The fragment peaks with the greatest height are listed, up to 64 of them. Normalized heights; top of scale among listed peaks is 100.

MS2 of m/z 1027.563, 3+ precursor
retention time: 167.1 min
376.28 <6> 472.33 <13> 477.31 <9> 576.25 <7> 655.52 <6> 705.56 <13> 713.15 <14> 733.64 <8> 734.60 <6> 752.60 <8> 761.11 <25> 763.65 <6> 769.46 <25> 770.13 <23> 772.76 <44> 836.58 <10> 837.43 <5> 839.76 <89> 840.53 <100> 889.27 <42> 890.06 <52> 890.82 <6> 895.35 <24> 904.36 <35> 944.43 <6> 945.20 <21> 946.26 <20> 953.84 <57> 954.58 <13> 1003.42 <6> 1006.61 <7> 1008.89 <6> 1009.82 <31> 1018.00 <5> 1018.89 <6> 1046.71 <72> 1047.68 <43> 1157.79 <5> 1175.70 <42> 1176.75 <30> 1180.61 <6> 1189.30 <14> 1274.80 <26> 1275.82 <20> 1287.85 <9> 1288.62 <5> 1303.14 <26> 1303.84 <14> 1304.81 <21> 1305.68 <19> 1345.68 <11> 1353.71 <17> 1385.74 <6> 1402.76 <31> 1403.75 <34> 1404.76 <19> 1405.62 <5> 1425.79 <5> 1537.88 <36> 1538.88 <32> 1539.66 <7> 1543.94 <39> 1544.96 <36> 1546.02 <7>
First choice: NK(+229.16)PQQNLQEDLPTAVEPLMEVTK(+229.16)
ID confidence: confident, 98%
Runners-up: n/a
Matched intensity: 50%
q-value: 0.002
From protein: PHD finger protein 3 (PHF3, Q92576)
Location: 1411-1433
Organism: Homo sapiens
Precursor neutral mass: 3079.667 Da
Order not fixed by the main ion series: N1-K2, P3-Q8, P12-T13, P17-L18, E20-V21
Marked peaks:
376.28 <6>(y1) 472.33 <13>(b2) 477.31 <9>(y2) 576.25 <7>(?) 655.52 <6>(b9^2+) 705.56 <13>(y4) 713.15 <14>(b10^2+) 733.64 <8>(?) 734.60 <6>(?) 752.60 <8>(?) 761.11 <25>(?) 763.65 <6>(y12-H2O^2+) 769.46 <25>(b11^2+) 770.13 <23>(?) 772.76 <44>(y12^2+) 836.58 <10>(y5) 837.43 <5>(y5 iso1) 839.76 <89>(?) 840.53 <100>(?) 889.27 <42>(?) 890.06 <52>(?) 890.82 <6>(?) 895.35 <24>(b14-H2O^2+ or b14-NH3^2+) 904.36 <35>(b14^2+) 944.43 <6>(?) 945.20 <21>(?) 946.26 <20>(?) 953.84 <57>(b15^2+) 954.58 <13>(?) 1003.42 <6>(?) 1006.61 <7>(?) 1008.89 <6>(?) 1009.82 <31>(?) 1018.00 <5>(b16^2+) 1018.89 <6>(?) 1046.71 <72>(y7) 1047.68 <43>(y7 iso1) 1157.79 <5>(y8-H2O) 1175.70 <42>(y8) 1176.75 <30>(y8 iso1) 1180.61 <6>(b8) 1189.30 <14>(?) 1274.80 <26>(y9) 1275.82 <20>(y9 iso1) 1287.85 <9>(?) 1288.62 <5>(?) 1303.14 <26>(b21^2+) 1303.84 <14>(?) 1304.81 <21>(?) 1305.68 <19>(?) 1345.68 <11>(y10) 1353.71 <17>(?) 1385.74 <6>(?) 1402.76 <31>(?) 1403.75 <34>(?) 1404.76 <19>(?) 1405.62 <5>(?) 1425.79 <5>(?) 1537.88 <36>(b11) 1538.88 <32>(b11 iso1) 1539.66 <7>(?) 1543.94 <39>(y12) 1544.96 <36>(y12 iso1) 1546.02 <7>(?)

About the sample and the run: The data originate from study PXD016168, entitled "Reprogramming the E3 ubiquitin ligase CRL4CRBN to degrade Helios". Biological source: Homo sapiens. Conditions of this sample: run type: fraction series; strain: Jurkat; material: cells; health: T-cell acute lymphoblastic leukemia cell line; time: 4 hours; tmt channels: vehicle (DMSO) x3, ALV1 1 µM, ALV2 1 µM; fraction: 11. The enzyme used for digestion was trypsin. Run on Orbitrap Fusion Lumos, fragmented with CID. Fragment masses are of low resolution, good to about 0.5 m/z.